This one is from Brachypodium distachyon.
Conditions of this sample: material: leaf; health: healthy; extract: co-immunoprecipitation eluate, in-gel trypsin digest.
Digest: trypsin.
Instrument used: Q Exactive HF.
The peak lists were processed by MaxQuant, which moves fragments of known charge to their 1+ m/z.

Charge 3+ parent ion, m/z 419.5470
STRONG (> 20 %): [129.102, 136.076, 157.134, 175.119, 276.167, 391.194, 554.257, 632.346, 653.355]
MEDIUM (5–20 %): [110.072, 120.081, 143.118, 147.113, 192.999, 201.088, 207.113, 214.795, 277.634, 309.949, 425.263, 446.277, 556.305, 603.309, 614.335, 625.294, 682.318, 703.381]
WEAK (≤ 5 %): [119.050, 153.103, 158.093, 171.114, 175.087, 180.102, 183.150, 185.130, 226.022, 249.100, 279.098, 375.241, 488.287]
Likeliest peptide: KFVAQ[Deamidated]GAYDTR
Confidence: 99%
Modifications: deamidation on Q5 | Elemental formula: C56H85N15O18 | Error: -0.4 ppm | Explained intensity: 62% | Bonds covered: 8 of 10 | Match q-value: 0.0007 | Residues whose order the peaks leave open: K1-F2, D9-T10
Fragment annotation: y1 at 175.12; y3 at 391.19; y4 at 554.26; y4++ at 277.63; y5 at 625.29; y6 at 682.32; b2 at 276.17; b3 at 375.24; b4 at 446.28; b6 at 632.35; b7 at 703.38; y1-NH3 at 158.09; b6-H2O at 614.34; int. VA-CO at 143.12; int. VA at 171.11; int. AQ[Deamidated] at 201.09; int. YD at 279.10; imm F at 120.08; imm Y at 136.08